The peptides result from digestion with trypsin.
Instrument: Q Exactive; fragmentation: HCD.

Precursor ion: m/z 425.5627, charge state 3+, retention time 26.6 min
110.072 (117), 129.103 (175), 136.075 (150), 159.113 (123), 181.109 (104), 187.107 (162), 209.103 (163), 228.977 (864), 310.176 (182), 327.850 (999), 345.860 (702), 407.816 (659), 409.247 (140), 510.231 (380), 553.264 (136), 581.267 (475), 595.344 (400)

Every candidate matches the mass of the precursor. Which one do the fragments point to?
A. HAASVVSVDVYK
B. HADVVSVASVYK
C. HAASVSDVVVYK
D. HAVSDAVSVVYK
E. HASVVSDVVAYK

Candidate D. b and y ions that find a matching peak: 3 for A, 3 for B, 4 for C, 6 for D and 2 for E.

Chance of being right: 99%
Peak labels:
110.072,immonium H
129.103,y1-H2O
136.075,immonium Y
181.109,a2
209.103,b2
310.176,y2
409.247,y3
510.231,b5
581.267,b6
595.344,y5